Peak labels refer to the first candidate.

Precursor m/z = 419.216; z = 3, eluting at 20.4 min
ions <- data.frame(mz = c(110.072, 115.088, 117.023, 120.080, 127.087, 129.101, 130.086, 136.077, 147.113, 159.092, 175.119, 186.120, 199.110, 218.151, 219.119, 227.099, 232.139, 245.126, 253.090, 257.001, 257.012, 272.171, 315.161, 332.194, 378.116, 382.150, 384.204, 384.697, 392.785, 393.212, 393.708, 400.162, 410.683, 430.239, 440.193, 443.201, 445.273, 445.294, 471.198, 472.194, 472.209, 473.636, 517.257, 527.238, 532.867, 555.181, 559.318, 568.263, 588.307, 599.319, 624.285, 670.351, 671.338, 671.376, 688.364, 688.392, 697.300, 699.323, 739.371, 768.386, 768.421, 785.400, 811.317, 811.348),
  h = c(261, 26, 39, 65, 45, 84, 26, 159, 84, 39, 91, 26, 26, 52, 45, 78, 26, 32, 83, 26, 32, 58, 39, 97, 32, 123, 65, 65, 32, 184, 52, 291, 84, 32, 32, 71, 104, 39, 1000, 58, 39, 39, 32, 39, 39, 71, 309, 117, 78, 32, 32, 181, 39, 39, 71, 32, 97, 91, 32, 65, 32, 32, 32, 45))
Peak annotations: 471.198 b_4+ | 559.318 y_5+ | 400.162 b_3+ | 110.072 H immonium | 393.212 y_7++ | 670.351 y_6-H2O+ | 382.150 b_3-H2O+ | 445.273 y_4+ | 332.194 y_3+ | 697.300 b_6+ | 129.101 y_1-H2O+ | 147.113 y_1+ | 253.090 b_2+ | 227.099 b_4-H2O++ | 688.364 y_6+ | 120.080 F immonium | 384.204 y_7-H2O++ | 384.697 y_7-NH3++ | 768.386 y_7-NH3+ | 218.151 y_2+ | 811.348 b_7+ | 315.161 y_3-NH3+ | 671.338 y_6-NH3+ | 130.086 y_1-NH3+
Proposed peptide: HDFAPENLNAK (prob. 90%)
Mods: none
Chemical formula: C55H82N16O18
Matched intensity: 65%
Backbone bonds with an ion: 9 of 10

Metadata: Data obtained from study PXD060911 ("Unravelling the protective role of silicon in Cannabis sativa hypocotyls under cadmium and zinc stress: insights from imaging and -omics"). Sampled organism(s): Cannabis sativa. The study asks how cadmium and zinc stress affect bast fibre formation in young hemp hypocotyls, and whether silicon protects against them. Plants were grown as control, silicon alone, cadmium, cadmium plus silicon, zinc, and zinc plus silicon, with 4 biological replicates each. Hypocotyl cell wall proteins were extracted in fractions and analysed by proteomics alongside microscopy. Sample conditions: material: hypocotyl; treatment: cadmium + silicon. Protease for the digest: trypsin. Mass spectrometer TripleTOF 6600, fragmentation CID.